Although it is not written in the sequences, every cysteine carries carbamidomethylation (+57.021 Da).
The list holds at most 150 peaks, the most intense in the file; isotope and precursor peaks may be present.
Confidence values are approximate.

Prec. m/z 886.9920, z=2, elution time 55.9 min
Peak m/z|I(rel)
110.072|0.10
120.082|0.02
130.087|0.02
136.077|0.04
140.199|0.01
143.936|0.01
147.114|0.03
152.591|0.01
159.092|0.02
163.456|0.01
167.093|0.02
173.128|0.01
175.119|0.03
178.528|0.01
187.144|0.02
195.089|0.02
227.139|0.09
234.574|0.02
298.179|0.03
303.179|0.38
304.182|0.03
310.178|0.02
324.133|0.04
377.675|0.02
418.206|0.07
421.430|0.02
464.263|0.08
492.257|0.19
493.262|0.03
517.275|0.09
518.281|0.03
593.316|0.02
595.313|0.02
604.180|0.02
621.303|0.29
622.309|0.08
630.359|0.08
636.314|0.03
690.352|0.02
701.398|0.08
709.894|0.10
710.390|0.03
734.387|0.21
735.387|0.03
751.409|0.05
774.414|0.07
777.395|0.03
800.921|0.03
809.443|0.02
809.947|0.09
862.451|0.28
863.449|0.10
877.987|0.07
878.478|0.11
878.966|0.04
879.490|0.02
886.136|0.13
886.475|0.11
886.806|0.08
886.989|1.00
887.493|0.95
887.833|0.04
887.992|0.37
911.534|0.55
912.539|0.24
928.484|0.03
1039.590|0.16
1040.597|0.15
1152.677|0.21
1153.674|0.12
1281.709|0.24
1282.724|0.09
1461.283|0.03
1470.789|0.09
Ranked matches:
1. (ac)-LAAGHELQPLAIVDQR: very high, 99%
Calculated monoisotopic mass: 1771.9581 Da
Error: +6.4 ppm
Cleavages seen: 14 of 15
From protein: Gap junction alpha-1 protein (GJA1, P17302)
Taxon: Homo sapiens
Stretches of unproven order: P9-L10
Identified fragments: imm(H) 110.072, int GH-CO 167.093, y1 175.119, int GH 195.089, b2 227.139, b3 298.179, y2 303.179, y2 iso1 304.182, int GHE 324.133, y3 418.206, a5 464.263, b5 492.257, b5 iso1 493.262, y4 517.275, y4 iso1 518.281, b6 621.303, b6 iso1 622.309, y5 630.359, y6 701.398, y12²⁺ 709.894, y12²⁺ iso1 710.390, b7 734.387, b7 iso1 735.387, y15-NH3²⁺ 800.921, y15²⁺ 809.443, b8 862.451, b8 iso1 863.449, p-H2O²⁺ 877.987, p-NH3²⁺ 878.478, p²⁺ 886.989, p²⁺ iso1 887.493, p²⁺ iso2 887.992, y8 911.534, y8 iso1 912.539, y9 1039.590, y9 iso1 1040.597, y10 1152.677, y10 iso1 1153.674, y11 1281.709, y11 iso1 1282.724, b14 1470.789

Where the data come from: Sample from Homo sapiens. Digestion of the proteins employed trypsin. The spectra were recorded with HCD fragmentation.